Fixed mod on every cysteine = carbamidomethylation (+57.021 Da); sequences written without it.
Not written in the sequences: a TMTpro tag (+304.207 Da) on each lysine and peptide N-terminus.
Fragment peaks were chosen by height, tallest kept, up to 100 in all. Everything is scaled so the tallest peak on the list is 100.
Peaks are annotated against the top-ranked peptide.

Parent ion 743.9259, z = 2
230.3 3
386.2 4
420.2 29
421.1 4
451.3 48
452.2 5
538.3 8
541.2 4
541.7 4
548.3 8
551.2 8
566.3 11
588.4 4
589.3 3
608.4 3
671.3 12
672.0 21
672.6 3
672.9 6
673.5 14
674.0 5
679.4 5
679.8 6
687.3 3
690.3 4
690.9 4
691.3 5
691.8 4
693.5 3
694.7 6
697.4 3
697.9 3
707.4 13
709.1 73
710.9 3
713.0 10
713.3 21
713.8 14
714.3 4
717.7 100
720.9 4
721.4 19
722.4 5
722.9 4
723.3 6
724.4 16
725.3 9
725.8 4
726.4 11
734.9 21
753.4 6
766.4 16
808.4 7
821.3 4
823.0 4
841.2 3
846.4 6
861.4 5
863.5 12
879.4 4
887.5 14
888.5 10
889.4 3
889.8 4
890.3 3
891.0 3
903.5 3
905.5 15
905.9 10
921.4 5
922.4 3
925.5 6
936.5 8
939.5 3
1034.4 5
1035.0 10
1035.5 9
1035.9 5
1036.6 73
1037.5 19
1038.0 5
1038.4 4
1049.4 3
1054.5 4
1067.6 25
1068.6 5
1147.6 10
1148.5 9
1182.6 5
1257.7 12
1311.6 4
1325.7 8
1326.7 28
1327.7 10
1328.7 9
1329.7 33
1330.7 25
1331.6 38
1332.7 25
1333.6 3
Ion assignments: 420.2 = b1+; 421.1 = b1+ 13C; 451.3 = y1+; 452.2 = y1+ 13C; 548.3 = y2-H2O+; 551.2 = b2+; 566.3 = y2+; 608.4 = b3+; 679.4 = y3+; 721.4 = b4+; 722.4 = b4+ 13C; 734.9 = precursor-H2O++; 766.4 = y4+; 808.4 = b5+; 879.4 = y5+; 903.5 = b6-H2O+; 921.4 = b6+; 922.4 = b6+ 13C; 936.5 = y6+; 1036.6 = b7+; 1037.5 = b7+ 13C; 1067.6 = y7+; 1068.6 = y7+ 13C
Putative IDs:
* DMGLSLDK | 0.75
* DMGISLDK | 0.25

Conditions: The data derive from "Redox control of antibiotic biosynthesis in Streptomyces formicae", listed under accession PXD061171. The sample was prepared from Streptomyces formicae. The sample: material: whole-cell biomass; medium: SFM agar; time: 5 days growth. Protein digestion was performed with trypsin. Mass spectrometer: Orbitrap Eclipse. Fragmentation method: CID. Low-resolution MS/MS; allow 0.5 m/z on fragment masses.